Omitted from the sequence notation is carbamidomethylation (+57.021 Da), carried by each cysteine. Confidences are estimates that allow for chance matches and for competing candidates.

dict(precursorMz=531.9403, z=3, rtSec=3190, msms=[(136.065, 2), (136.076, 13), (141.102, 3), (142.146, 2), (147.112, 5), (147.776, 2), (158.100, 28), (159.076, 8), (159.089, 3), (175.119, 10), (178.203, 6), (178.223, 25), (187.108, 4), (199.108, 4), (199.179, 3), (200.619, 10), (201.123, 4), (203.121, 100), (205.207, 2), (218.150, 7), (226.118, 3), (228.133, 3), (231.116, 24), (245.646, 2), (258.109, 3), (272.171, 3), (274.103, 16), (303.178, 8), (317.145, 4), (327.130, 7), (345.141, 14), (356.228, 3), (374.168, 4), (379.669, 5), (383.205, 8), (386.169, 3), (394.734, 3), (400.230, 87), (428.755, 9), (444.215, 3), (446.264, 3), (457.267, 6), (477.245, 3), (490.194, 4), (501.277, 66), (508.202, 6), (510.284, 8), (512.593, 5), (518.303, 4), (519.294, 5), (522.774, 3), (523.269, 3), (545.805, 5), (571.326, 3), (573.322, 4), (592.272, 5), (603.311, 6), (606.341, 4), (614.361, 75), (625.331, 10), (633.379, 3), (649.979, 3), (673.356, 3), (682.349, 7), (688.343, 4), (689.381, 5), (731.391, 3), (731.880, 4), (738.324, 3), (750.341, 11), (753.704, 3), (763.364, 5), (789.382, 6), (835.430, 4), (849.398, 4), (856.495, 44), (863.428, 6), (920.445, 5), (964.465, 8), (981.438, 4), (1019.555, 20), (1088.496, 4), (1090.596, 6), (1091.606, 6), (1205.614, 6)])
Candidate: MVSADAYK[GG]ITPGAR
Est. probability: 99%
Not ruled out: n/a
Precursor mass error: +0.6 ppm
Matched intensity: 70%
Backbone bonds with an ion: 11 of 13
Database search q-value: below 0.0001
From protein: 2',3'-cyclic-nucleotide 3'-phosphodiesterase (CNP, P09543)
Measured neutral mass: 1592.799 Da
Stretches of unproven order: S3-A4, G12-A13
Peak assignments: 175.12 [y1]; 303.18 [y3]; 400.23 [y4]; 200.62 [y4++]; 501.28 [y5]; 614.36 [y6]; 856.50 [y7]; 428.76 [y7++]; 1019.56 [y8]; 510.28 [y8++]; 1090.60 [y9]; 545.81 [y9++]; 1205.61 [y10]; 603.31 [y10++]; 682.35 [y12++]; 731.88 [y13++]; 231.12 [b2]; 738.32 [b7]; 383.21 [y4-NH3]; 673.36 [y12-H2O++]; 203.12 [a2]; 159.08 [internal-SA]; 187.11 [internal-VS]; 199.11 [internal-TP]; 226.12 [internal-PGA]; 258.11 [internal-ADA]; 274.10 [internal-SAD]; 345.14 [internal-SADA]; 356.23 [internal-K[GG]I]; 477.25 [internal-AYK[GG]]; 519.29 [internal-YK[GG]I]; 592.27 [internal-DAYK[GG]]; 136.08 [immonium Y]; 201.12 [y4++ M+1]; 1091.61 [y9 M+1]

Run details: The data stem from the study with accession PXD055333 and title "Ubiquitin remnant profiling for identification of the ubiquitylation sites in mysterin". The sample comes from Homo sapiens. Experimental condition: strain: HEK293T; material: cells; genotype: mysterin RING finger and ATPase mutant (H4014N/K2426A/K2775A) overexpression; extract: K-ε-GG ubiquitin remnant peptide enrichment. Protease for the digest: trypsin. Precursors were fragmented using HCD; instrument: Orbitrap Fusion Lumos.